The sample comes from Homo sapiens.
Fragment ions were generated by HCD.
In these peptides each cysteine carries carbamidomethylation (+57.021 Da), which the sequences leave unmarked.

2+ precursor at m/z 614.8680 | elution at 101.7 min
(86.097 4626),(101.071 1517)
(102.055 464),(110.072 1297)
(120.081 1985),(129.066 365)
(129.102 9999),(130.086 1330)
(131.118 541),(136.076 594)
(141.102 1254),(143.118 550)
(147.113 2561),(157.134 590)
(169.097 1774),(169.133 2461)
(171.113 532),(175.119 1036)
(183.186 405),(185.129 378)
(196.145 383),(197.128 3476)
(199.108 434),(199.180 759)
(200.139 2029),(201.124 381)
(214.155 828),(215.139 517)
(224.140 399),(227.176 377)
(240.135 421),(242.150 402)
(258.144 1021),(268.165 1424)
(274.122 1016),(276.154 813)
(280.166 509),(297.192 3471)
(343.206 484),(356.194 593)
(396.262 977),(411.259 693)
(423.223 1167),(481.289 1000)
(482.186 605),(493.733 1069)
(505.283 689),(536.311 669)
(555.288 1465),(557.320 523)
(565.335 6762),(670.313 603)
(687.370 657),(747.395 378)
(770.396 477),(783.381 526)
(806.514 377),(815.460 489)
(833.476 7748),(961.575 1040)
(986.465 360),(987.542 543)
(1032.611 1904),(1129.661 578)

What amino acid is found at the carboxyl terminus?
Lysine, symbol K.

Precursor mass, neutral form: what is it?
From (m/z − 1.00728) × 2 we get 1227.721 Da.

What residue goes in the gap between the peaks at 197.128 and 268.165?
gap=71.037; residue=alanine (A); residue mass=71.037

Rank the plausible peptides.
VPAKPTVLFEK [99%]

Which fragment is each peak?
86.097 (immonium L/I), 102.055 (immonium E), 120.081 (immonium F), 129.102 (y1-H2O), 130.086 (y1-NH3), 141.102 (internal PA-CO), 147.113 (y1), 169.097 (internal PA), 169.133 (a2), 171.113 (internal PT-CO), 197.128 (b2), 199.108 (internal PT), 200.139 (internal AK), 201.124 (internal TV), 258.144 (y2-H2O), 268.165 (b3), 276.154 (y2), 297.192 (internal PAK), 396.262 (b4), 411.259 (internal PTVL), 423.223 (y3), 481.289 (y8++), 536.311 (y4), 565.335 (y10++), 687.370 (internal PTVLFE), 806.514 (b8), 815.460 (y7-H2O), 833.476 (y7), 961.575 (y8), 1032.611 (y9), 1129.661 (y10)